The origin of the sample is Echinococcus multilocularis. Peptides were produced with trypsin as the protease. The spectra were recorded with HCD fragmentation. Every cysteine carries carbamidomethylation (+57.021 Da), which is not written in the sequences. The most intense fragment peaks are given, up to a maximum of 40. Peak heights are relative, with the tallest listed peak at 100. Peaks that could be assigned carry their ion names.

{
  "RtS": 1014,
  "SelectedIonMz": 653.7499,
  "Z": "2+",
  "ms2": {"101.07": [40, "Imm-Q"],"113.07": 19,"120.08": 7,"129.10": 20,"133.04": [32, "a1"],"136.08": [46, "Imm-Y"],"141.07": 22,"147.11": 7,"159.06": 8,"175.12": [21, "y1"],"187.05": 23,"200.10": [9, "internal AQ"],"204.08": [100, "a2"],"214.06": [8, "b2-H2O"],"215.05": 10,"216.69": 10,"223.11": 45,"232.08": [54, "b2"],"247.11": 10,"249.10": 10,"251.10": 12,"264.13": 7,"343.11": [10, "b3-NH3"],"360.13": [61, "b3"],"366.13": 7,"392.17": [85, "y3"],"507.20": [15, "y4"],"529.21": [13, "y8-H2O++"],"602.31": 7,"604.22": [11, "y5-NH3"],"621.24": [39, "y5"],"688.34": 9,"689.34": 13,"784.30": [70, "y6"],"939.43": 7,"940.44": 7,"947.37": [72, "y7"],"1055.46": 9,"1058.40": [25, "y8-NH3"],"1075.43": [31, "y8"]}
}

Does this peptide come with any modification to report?
No modifications to list.

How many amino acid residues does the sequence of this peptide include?
Residue count: 10.

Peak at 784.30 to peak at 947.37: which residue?
The peaks are 163.07 apart, matching tyrosine (Y) with residue mass 163.06.

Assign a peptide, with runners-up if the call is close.
1. CAQYYNDGCR: 99%

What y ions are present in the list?
y1, y3, y4, y5, y6, y7 and y8.